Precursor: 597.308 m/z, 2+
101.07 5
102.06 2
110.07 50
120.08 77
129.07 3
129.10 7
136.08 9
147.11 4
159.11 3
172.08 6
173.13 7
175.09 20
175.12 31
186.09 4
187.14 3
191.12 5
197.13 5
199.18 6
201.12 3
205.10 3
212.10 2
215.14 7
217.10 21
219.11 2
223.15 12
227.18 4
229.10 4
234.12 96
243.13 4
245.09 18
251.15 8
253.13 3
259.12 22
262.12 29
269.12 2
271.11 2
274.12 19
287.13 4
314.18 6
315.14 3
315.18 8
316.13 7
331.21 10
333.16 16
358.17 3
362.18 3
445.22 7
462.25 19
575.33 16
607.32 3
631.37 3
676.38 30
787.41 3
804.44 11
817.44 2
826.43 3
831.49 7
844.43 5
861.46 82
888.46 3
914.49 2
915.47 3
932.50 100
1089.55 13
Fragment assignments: {"932.50": "y9", "234.12": "a2", "861.46": "y8", "120.08": "imm F", "175.12": "y1", "676.38": "y6", "262.12": "b2", "462.25": "y4", "245.09": "b2-NH3", "575.33": "y5", "333.16": "b3", "804.44": "y7", "331.21": "y3", "445.22": "y4-NH3", "316.13": "b3-NH3", "215.14": "internal TL", "314.18": "y3-NH3", "191.12": "internal FA-CO", "101.07": "imm Q", "844.43": "y8-NH3", "197.13": "internal TL-H2O", "287.13": "internal GQT", "186.09": "internal GQ", "315.14": "b3-H2O", "187.14": "internal TL-CO", "129.07": "internal AG", "787.41": "y7-NH3", "915.47": "y9-NH3", "358.17": "internal AGQT", "914.49": "y9-H2O", "269.12": "internal GQT-H2O", "219.11": "internal FA"}
Best candidate: NFAGQTLMGVR
How sure: secure
Lower-ranked matches: n/a
Modified residues: none
Formula: C51H84N16O15S
Monoisotopic mass: 1192.6023 Da
Precursor neutral mass: 1192.601 Da

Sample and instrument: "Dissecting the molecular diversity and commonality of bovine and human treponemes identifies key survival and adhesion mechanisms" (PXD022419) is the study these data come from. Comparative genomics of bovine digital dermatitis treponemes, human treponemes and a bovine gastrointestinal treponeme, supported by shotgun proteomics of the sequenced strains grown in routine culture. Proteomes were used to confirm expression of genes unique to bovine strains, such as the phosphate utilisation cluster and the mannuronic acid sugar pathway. Recorded for this sample: material: cell pellet. Peptides were generated by digestion with trypsin. Instrument: Q Exactive.